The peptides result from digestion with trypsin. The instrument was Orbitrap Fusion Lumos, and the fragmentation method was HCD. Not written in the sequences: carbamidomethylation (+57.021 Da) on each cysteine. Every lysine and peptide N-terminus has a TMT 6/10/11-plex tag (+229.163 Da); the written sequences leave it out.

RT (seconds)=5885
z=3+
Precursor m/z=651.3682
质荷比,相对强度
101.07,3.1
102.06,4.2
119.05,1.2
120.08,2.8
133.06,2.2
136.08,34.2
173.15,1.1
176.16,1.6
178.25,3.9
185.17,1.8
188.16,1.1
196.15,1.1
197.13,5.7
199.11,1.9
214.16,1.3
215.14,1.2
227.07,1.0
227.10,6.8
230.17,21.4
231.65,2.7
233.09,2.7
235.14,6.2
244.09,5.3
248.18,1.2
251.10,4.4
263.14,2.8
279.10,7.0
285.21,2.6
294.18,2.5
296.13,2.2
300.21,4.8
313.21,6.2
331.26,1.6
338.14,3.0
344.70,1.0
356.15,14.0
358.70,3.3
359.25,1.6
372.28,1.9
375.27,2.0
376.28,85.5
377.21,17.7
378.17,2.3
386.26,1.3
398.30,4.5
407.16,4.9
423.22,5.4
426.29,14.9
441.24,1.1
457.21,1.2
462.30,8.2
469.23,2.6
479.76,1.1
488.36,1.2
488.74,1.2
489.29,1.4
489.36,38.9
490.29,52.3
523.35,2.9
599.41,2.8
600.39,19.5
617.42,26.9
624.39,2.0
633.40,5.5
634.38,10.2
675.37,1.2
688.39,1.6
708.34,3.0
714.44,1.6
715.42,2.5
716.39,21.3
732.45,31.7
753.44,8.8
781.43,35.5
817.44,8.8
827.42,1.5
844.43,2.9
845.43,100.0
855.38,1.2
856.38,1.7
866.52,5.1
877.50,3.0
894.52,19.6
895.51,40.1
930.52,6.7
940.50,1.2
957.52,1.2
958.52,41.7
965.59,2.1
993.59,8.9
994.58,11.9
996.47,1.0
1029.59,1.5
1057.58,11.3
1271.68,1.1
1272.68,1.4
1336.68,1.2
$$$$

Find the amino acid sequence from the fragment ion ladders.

A neutral mass of 1951.083 Da follows from the precursor at m/z 651.3682 with charge 3+.

For the y series, read from the C-terminus and start from water plus a proton (19.018):
y1 376.28: +357.26 = K(+229.16)
y2 489.36: +113.08 = L/I
y3 617.42: +128.06 = Q
y4 732.45: +115.03 = D
y5 895.51: +163.06 = Y
y6 994.58: +99.07 = V
What remains between the final y ion and the whole peptide (MH+)? 957.51 = residues left unassigned

b series, read from the N-terminus, starting from a proton (1.007):
b1 377.21: +376.20 = M(+15.99) with the terminal +229.16
b2 490.29: +113.08 = L/I
b4 716.39: +226.10 = a gap that could be E + P
b5 845.43: +129.04 = E
b6 958.52: +113.09 = L/I
b7 1057.58: +99.06 = V

Combined: M(ox)L(226.10 Da)ELVYDQLK. These steps give only the mass of each gap. Each L may be isoleucine.

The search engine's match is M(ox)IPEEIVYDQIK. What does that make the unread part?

226.10 = PE (calculated 226.095)
The peptide's calculated mass is 1951.074 Da.

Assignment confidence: secure
Peak annotations: y1 at 376.28, y2 at 489.36, y3 at 617.42, y4 at 732.45, y5 at 895.51, y6 at 994.58, b1 at 377.21, b2 at 490.29, b4 at 716.39, b5 at 845.43, b6 at 958.52, b7 at 1057.58, y1-17 at 359.25, y3-18 at 599.41, y3-17 at 600.39, y4-18 at 714.44, y4-17 at 715.42, y5-18 at 877.50, b2-64 at 426.29, b3-64 at 523.35, b5-64 at 781.43, b5-18 at 827.42, b6-64 at 894.52, b6-18 at 940.50, b7-64 at 993.59, b9-64 at 1271.68, a2 at 462.30, a4 at 688.39, a5 at 817.44, a6 at 930.52, a7 at 1029.59, int. PE-28 at 199.11, int. PE at 227.10, int. VY-28 at 235.14, int. DQ at 244.09, int. YD-28 at 251.10, int. VY at 263.14, int. YD at 279.10, int. PEE-18 at 338.14, int. PEE at 356.15, int. VYD at 378.17, int. YDQ at 407.16, int. IPEE at 469.23, imm. Q at 101.07, imm. E at 102.06, imm. Y at 136.08, intact tag at 230.17, b9-64 iso1 at 1272.68